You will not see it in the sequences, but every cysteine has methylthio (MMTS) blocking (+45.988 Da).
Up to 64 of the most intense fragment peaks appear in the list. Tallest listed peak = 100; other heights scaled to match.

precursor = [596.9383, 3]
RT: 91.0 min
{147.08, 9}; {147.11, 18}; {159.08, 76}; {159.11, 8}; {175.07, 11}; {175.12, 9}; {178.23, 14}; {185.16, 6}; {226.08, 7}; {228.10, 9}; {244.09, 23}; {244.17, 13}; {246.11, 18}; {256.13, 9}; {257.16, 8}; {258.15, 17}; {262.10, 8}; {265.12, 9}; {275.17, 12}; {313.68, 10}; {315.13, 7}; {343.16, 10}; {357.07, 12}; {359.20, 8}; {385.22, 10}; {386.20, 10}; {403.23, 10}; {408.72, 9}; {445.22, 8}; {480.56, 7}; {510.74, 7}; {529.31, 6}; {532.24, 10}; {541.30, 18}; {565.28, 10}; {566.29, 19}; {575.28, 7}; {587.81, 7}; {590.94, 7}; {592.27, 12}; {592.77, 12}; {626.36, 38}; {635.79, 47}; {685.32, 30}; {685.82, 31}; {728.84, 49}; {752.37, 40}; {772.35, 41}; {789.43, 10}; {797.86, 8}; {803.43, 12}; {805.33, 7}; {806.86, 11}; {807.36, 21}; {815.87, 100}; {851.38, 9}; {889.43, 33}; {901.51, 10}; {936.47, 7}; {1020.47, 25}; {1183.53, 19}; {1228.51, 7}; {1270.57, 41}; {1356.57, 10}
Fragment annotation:
* 147.11 = y1 +K
* 275.17 = y2 +Q
* 403.23 = y3 +Q
* 566.29 = y4 +Y
* 752.37 = y5 +W
* 889.43 = y6 +H
* 445.22 = y6^2
* 1020.47 = y7 +M
* 510.74 = y7^2
* 1183.53 = y8 +Y
* 592.27 = y8^2
* 1270.57 = y9 +S
* 635.79 = y9^2
* 685.32 = y10^2 +V
* 728.84 = y11^2 +S
* 772.35 = y12^2 +S
* 815.87 = y13^2 +S
* 851.38 = y14^2 +A
* 159.08 = b2 +SA
* 246.11 = b3 +S
* 257.16 = y2-H2O
* 258.15 = y2-NH3
* 385.22 = y3-H2O
* 386.20 = y3-NH3
* 806.86 = y13-H2O^2
* 228.10 = b3-H2O
* 315.13 = b4-H2O
* 590.94 = prec-H2O^3
* 147.08 = internal SS-CO
* 175.07 = internal SS
* 244.09 = internal SSS-H2O
* 262.10 = internal SSS
* 592.77 = y8^2 iso1
* 685.82 = y10^2 iso1
* 807.36 = y13-H2O^2 iso1
ID: SASSSVSYMHWYQQK
Conf.: 0.99
Modifications: none
Molecular formula: C79H113N21O25S
Bond coverage: 14 of 14
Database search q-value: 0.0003
Peptide ends: one end was not made by the enzyme

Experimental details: Sample: Mus musculus. Conditions of this sample: strain: TSGFP trophoblast stem cell line; material: trophoblast stem cells; genotype: Tbl1x-3xFlag overexpression; treatment: PD0325901; dose: 3 µM; extract: anti-FLAG co-immunoprecipitation of nuclear extract, on-bead digest; method: Orbitrap Fusion Lumos. Digestion of the proteins employed trypsin. Fragmented by HCD.